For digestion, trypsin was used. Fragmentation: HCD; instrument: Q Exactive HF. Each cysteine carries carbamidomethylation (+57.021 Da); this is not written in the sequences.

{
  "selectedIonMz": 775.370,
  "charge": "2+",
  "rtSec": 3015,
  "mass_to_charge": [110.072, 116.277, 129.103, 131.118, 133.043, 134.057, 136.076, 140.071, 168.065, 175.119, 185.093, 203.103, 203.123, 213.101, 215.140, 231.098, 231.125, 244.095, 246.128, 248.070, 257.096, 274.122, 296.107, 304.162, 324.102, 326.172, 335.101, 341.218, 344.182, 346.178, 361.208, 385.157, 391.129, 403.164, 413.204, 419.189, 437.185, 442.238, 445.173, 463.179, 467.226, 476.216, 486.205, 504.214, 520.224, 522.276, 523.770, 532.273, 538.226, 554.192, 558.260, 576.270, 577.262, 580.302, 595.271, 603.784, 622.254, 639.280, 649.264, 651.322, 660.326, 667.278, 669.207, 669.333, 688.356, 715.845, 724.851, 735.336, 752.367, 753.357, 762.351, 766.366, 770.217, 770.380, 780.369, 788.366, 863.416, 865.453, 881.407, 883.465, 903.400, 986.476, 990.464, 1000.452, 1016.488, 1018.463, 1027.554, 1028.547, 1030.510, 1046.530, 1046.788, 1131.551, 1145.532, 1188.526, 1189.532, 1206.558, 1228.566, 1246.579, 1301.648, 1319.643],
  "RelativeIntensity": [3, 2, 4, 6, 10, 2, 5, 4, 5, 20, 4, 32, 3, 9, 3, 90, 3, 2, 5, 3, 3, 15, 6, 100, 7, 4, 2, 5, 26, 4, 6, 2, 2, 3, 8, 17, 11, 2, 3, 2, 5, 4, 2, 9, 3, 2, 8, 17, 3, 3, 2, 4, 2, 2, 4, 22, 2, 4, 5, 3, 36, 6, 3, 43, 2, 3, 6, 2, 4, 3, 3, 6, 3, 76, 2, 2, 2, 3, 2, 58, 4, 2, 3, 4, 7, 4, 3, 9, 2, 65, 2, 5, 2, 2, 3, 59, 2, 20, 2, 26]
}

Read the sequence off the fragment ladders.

The precursor appears at m/z 775.370 with charge 2+; its neutral mass is 1548.725 Da.

Here is the y series, read from the C-terminus and starting from water plus a proton (19.018):
y1 175.119: +156.101 = R
y2 304.162: +129.043 = E
y3 419.189: +115.027 = D
y4 532.273: +113.084 = L/I
y5 669.333: +137.060 = H
y6 770.380: +101.047 = T
y7 883.465: +113.085 = L/I
y8 1046.530: +163.065 = Y
y9 1206.558: +160.028 = C(+57.02)
y10 1319.643: +113.085 = L/I
Gap from the last y ion to MH+: 230.09 = a gap that fits E + T, or M + V (order open)

b series from the N-terminal end, starting value H+ (1.007):
b2 231.098: +230.091 = a gap that fits E + T, or M + V (order open)
b3 344.182: +113.084 = L/I
b4 504.214: +160.032 = C(+57.02)
b5 667.278: +163.064 = Y
b6 780.369: +113.091 = L/I
b7 881.407: +101.038 = T
b8 1018.463: +137.056 = H
b9 1131.551: +113.088 = L/I
b10 1246.579: +115.028 = D
From the final b ion to the whole peptide (MH+ minus water): 285.14 = a gap that fits E + R, or V + W (order open)

From these steps alone: <230.091>LCYLTHLDER. Each L may be isoleucine.

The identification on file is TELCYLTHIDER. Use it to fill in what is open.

230.091 = TE (calculated 230.090)
Its calculated mass is 1548.724 Da, and the precursor gives 1548.725.

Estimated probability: 99%
Ion assignments:
304.162  y(2)
231.098  b(2)
770.380  y(6)
1046.530  y(8)
1206.558  y(9)
883.465  y(7)
669.333  y(5)
660.326  y(10)^2
203.103  a(2)
344.182  b(3)
1319.643  y(10)
603.784  y(9)^2
1246.579  b(10)
175.119  y(1)
419.189  y(3)
532.273  y(4)
274.122  int. LC
437.185  int. LCY
133.043  Imm-C(cam)
504.214  b(4)
523.770  y(8)^2
324.102  int. CY
724.851  y(11)^2
766.366  precursor-H2O^2
296.107  int. CY-CO
667.278  b(5)
649.264  b(5)-H2O
1131.551  b(9)
136.076  Imm-Y
467.226  int. THID
246.128  int. LC-CO
639.280  a(5)
752.367  y(6)-H2O
1018.463  b(8)
476.216  a(4)
326.172  b(3)-H2O
1000.452  b(8)-H2O
595.271  y(9)-NH3^2
753.357  y(6)-NH3
1189.532  y(9)-NH3
651.322  y(5)-H2O
110.072  Imm-H
403.164  int. ELC
715.845  y(11)-H2O^2
215.140  int. LT
762.351  b(6)-H2O
865.453  y(7)-H2O
881.407  b(7)
780.369  b(6)
486.205  b(4)-H2O
385.157  int. ELC-H2O
1228.566  b(10)-H2O
442.238  y(7)^2